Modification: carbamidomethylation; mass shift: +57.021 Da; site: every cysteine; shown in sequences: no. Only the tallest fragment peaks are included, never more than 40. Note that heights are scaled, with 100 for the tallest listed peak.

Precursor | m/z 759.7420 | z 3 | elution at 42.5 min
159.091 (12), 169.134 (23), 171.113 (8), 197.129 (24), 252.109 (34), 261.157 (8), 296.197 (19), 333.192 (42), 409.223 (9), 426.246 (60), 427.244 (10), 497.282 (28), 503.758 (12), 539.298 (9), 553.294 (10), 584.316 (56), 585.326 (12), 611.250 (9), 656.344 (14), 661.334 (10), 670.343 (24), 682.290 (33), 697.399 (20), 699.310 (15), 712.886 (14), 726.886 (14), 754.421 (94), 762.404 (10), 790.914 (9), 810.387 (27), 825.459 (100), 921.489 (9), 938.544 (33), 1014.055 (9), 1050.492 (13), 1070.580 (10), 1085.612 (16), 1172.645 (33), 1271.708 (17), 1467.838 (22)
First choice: HNSGTNAKPVVSFIAGLSAPPGR (prob. 99%)
Elemental formula: C100H161N31O30
Precursor error: +0.7 ppm
Matched intensity: 82%
Source protein: Succinate--CoA ligase [ADP/GDP-forming] subunit alpha, mitochondrial (PSYICH_LOCUS4634, A0A9P0GB49)
Species: Psylliodes chrysocephalus
Order taken from the database: S3-N6, P9-V10, P20-R23
Explained peaks:
169.13  internal PV-CO
171.11  internal GL
197.13  internal PV
252.11  b_2
296.20  internal PVV
409.22  y_4-NH3
426.25  y_4
497.28  y_5
503.76  b_10²⁺
553.29  b_11²⁺
584.32  y_6
611.25  b_6
661.33  b_13-H2O²⁺
670.34  b_13²⁺
682.29  b_7
697.40  y_7
726.89  b_14²⁺
754.42  y_8
762.40  b_15²⁺
790.91  b_16²⁺
810.39  b_8
825.46  y_9
938.54  y_10
1070.58  y_22²⁺
1085.61  y_11
1172.65  y_12
1271.71  y_13
1467.84  y_15

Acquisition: The specimen is from Psylliodes chrysocephalus. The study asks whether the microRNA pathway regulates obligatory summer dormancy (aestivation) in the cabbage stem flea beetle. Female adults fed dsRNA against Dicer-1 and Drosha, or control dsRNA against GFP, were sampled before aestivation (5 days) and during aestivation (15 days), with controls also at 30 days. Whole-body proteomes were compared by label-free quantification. The protease here was trypsin. How were the spectra acquired? On Q Exactive, using HCD.